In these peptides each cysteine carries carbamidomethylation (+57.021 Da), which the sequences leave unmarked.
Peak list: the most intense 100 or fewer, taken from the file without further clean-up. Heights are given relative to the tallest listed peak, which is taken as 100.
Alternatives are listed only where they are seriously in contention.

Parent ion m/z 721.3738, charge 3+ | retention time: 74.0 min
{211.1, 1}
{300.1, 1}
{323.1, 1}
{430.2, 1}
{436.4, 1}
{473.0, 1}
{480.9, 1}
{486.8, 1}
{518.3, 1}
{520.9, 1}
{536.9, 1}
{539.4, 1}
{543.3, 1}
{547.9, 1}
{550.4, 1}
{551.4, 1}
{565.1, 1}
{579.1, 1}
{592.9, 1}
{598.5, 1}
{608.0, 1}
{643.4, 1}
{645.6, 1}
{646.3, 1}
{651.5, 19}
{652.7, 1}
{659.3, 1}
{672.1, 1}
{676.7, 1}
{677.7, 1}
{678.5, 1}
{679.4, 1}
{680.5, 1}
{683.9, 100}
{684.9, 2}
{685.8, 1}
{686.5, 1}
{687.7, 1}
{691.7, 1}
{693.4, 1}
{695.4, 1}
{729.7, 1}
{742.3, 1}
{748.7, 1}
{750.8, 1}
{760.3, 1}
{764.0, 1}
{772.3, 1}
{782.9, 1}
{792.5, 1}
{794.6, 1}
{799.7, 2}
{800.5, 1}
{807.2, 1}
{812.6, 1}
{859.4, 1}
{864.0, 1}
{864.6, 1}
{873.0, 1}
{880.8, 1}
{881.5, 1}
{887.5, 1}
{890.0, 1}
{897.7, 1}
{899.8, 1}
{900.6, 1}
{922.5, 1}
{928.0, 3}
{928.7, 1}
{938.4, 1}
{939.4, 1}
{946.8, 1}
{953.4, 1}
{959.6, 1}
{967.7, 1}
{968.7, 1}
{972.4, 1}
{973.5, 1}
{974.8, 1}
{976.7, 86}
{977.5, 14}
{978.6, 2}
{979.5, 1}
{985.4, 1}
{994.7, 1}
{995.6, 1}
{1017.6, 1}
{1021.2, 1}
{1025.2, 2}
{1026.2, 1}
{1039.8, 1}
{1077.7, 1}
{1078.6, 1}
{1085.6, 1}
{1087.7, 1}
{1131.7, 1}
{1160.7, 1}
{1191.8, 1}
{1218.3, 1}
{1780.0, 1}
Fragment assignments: [(976.7, "y18²⁺")]
First choice: IPPGAEASNILVGELEFLDR, carrying a sodium ion in place of a proton (+21.982 Da) at an undetermined site, low, 40%
Precursor neutral mass: 2161.100 Da

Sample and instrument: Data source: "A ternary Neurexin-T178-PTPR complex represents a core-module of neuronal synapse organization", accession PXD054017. Organisms in this study: Mus musculus and Rattus norvegicus. Recorded for this sample: material: brain membrane fraction; treatment: affinity purification with anti-TAFA2; method: Orbitrap Elite, CID top10. The digestion used trypsin. Spectra were acquired by CID fragmentation. Low-resolution MS/MS; allow 0.5 m/z on fragment masses.